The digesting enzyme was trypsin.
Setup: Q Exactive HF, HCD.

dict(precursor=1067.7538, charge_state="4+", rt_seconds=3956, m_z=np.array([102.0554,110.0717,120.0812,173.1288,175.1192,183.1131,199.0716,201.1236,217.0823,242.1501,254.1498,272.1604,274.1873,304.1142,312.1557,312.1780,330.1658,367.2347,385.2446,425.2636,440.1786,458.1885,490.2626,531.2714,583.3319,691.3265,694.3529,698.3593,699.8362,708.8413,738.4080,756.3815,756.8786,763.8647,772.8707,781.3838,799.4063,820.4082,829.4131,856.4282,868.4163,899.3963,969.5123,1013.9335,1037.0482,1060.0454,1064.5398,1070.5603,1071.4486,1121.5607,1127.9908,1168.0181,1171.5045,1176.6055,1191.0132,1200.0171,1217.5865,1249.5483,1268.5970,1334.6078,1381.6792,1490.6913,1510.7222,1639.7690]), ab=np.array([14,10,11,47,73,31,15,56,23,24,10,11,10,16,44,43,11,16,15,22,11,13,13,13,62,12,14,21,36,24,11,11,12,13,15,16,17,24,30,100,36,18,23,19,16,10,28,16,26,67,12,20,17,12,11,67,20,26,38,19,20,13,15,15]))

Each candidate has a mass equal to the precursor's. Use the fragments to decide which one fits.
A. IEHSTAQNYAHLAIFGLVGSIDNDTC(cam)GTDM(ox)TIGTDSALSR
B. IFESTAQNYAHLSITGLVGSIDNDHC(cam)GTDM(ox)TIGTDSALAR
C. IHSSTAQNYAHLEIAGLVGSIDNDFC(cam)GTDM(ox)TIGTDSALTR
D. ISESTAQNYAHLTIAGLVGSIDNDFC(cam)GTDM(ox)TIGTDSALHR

Answer: D
The number of matched b and y ions is 2 for A, 1 for B, 2 for C and 23 for D.

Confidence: 0.99
Peak labels: y1 at 175.1192 | y2 at 312.1780 | y3 at 425.2636 | y5 at 583.3319 | y6 at 698.3593 | y7 at 799.4063 | y8 at 856.4282 | y9 at 969.5123 | y10 at 1070.5603 | y11 at 1217.5865 | y14 at 1490.6913 | y16²⁺ at 899.3963 | y18²⁺ at 1013.9335 | y19²⁺ at 1071.4486 | y20²⁺ at 1127.9908 | y21²⁺ at 1171.5045 | y22²⁺ at 1200.0171 | y23²⁺ at 1249.5483 | y25²⁺ at 1334.6078 | b2 at 201.1236 | b3 at 330.1658 | b13²⁺ at 708.8413 | b16²⁺ at 829.4131 | y22-CH4SO²⁺ at 1168.0181 | y22-H2O²⁺ at 1191.0132 | b2-H2O at 183.1131 | b3-H2O at 312.1557 | b13-H2O²⁺ at 699.8362 | b14-H2O²⁺ at 756.3815 | b16-H2O²⁺ at 820.4082 | a2 at 173.1288 | int SE-H2O at 199.0716 | int SE at 217.0823 | int IAG at 242.1501 | int TIG-H2O at 254.1498 | int TIG at 272.1604 | int SES at 304.1142 | int IDND at 458.1885 | immonium E at 102.0554 | immonium H at 110.0717 | immonium F at 120.0812 | b14-H2O²⁺ M+1 at 756.8786